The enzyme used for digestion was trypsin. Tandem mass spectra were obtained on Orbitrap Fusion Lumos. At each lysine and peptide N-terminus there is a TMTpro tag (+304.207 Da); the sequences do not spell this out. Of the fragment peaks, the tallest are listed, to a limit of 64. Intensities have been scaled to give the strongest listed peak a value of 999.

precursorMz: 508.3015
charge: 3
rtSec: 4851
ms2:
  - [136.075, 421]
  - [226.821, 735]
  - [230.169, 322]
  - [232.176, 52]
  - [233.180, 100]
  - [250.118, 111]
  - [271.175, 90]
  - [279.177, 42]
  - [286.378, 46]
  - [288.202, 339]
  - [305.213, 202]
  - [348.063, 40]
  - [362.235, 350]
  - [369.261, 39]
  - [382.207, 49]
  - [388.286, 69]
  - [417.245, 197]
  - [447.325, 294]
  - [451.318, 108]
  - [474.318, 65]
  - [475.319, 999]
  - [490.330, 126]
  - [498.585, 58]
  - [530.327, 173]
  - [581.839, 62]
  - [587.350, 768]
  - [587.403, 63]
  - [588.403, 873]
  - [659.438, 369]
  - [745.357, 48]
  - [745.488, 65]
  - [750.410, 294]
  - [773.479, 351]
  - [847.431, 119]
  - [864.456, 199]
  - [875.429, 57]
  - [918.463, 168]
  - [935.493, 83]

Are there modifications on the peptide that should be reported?
No reportable modification.

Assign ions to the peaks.
immonium Y at 136.075; y2-17 at 271.175; y2 at 288.202; tag ion at 305.213; b1 at 362.235; y3 at 417.245; a2 at 447.325; b2 at 475.319; y4 at 530.327; y5 at 587.350; b3 at 588.403; b4 at 659.438; a5 at 745.488; y6 at 750.410; b5 at 773.479; y7-17 at 847.431; y7 at 864.456; y8-17 at 918.463; y8 at 935.493

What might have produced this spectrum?
GILANYGIELR
Posterior probability: 99%

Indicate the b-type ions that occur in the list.
b1, b2, b3, b4 and b5.

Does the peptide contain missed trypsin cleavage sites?
Zero missed sites.

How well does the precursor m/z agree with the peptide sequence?
Error -0.9 ppm vs. calculated m/z 508.3019.

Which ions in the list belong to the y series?
y2, y3, y4, y5, y6, y7 and y8.